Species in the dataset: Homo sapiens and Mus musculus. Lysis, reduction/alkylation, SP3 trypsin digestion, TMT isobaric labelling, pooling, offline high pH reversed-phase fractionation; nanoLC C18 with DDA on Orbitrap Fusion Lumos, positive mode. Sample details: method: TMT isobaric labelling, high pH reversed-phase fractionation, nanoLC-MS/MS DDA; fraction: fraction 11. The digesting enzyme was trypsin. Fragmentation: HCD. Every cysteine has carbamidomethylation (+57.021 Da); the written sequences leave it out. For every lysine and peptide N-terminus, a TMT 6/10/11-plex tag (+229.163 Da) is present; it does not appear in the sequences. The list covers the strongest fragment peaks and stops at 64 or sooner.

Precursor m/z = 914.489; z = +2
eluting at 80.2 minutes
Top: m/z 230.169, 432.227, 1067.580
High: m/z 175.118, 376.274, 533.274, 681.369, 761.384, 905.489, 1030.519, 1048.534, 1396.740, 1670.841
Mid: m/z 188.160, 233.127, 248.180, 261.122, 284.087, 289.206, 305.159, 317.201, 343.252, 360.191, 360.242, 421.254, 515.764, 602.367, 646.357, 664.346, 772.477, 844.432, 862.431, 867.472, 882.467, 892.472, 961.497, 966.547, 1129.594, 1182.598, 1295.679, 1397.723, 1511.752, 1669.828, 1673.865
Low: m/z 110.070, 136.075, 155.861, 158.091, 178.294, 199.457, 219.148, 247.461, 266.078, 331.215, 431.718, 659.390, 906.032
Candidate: SDTIDTVSVPYVFR - firm
Modified residues: only the fixed ones; Calculated mass: 1826.9617 Da; Matched intensity: 66%; Bonds covered: 11 of 13; Measured neutral mass: 1826.963 Da; Order not shown by the fragments: P10-Y11, V12-F13
Labelled peaks: 136.075 = Y immonium; 158.091 = y(1)-NH3; 175.118 = y(1); 230.169 = cleaved tag; 233.127 = int(PY-CO); 261.122 = int(PY); 289.206 = a(1); 305.159 = y(2)-NH3; 317.201 = b(1); 360.191 = int(VPY); 421.254 = y(3); 432.227 = b(2); 533.274 = b(3); 646.357 = b(4); 664.346 = y(5)-NH3; 681.369 = y(5); 761.384 = b(5); 862.431 = b(6); 867.472 = y(7); 961.497 = b(7); 1030.519 = b(8)-H2O; 1048.534 = b(8); 1067.580 = y(9); 1129.594 = b(9)-H2O; 1182.598 = y(10); 1295.679 = y(11); 1396.740 = y(12); 1511.752 = y(13)